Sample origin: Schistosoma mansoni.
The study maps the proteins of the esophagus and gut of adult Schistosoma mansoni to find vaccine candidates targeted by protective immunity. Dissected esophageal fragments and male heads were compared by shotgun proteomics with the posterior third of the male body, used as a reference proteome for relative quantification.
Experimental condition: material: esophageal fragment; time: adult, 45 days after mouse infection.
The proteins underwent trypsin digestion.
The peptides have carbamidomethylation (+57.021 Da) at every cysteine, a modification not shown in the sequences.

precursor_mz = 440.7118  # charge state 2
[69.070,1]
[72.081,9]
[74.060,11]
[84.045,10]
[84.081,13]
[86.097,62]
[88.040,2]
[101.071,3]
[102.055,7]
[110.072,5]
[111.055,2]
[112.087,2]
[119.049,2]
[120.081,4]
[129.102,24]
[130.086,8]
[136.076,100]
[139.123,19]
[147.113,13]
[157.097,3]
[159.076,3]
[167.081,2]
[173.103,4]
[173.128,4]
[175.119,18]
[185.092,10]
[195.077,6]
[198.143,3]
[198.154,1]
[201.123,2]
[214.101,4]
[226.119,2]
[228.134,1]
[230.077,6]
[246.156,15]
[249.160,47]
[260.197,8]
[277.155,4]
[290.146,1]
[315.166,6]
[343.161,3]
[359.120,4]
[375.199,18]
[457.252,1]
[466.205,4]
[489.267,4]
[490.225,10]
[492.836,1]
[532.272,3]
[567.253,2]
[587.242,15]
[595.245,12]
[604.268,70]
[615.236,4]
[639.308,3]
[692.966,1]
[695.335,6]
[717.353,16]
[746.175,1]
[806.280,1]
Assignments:
84.05: immonium E-H2O
86.10: immonium L/I
88.04: immonium D
102.06: immonium E
112.09: immonium R-NH3
136.08: immonium Y
175.12: y1
228.13: internal LN
230.08: internal ND
246.16: y2
249.16: a2
277.16: b2
343.16: internal LND
359.12: internal NDE
375.20: y3
490.23: y4
587.24: y5-NH3
604.27: y5
717.35: y6
Candidate: YLNDEAR (prob. 0.99)
Mods: none; Monoisotopic mass: 879.4086 Da; Precursor mass error: +0.5 ppm; Share of listed intensity explained: 65%; Backbone bonds with an ion: 6 of 6; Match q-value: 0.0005; Source protein: Eukaryotic translation initiation factor 4C (G4VMA1); Position in protein: 95-101; Observed mass: 879.409 Da